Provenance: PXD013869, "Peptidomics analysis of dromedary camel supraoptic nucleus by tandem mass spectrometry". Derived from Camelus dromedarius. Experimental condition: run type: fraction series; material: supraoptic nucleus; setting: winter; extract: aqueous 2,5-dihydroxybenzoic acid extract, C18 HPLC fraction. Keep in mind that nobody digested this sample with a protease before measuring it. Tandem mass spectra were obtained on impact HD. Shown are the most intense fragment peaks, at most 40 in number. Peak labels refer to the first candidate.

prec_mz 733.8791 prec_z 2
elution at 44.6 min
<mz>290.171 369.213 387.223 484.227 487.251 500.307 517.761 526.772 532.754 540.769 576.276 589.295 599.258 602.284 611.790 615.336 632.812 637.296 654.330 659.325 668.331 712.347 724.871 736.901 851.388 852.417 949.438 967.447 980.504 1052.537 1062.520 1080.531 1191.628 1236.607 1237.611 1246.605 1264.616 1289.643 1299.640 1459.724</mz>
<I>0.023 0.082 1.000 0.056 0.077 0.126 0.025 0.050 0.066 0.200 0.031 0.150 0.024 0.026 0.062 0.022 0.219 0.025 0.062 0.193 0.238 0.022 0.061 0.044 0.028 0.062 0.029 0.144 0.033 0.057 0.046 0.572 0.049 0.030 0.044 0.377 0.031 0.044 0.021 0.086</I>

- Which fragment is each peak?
  290.171 y3+
387.223 y4+
500.307 y5+
615.336 y6+
980.504 y9+
1237.611 y12+
487.251 b5+
852.417 b8+
967.447 b9+
484.227 b9++
1080.531 b10+
540.769 b10++
589.295 b11++
1264.616 b12+
632.812 b12++
668.331 b13++
369.213 y4-H2O+
712.347 y7-H2O+
949.438 b9-H2O+
1062.520 b10-H2O+
1246.605 b12-H2O+
659.325 b13-H2O++
1052.537 a10+
724.871 precursor-H2O++

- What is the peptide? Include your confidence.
  TKAADHLDDLPSAL - almost certain, 99%

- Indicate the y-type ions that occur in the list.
  y3, y4, y5, y6, y9 and y12.

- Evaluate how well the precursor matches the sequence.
  Error +1.6 ppm vs. calculated m/z 733.8779.

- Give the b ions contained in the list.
  b5, b8, b9, b10, b11, b12 and b13.

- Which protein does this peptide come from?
  Hemoglobin subunit alpha (HBA, P63106), residues 67 to 80 (shared; other genes: 3).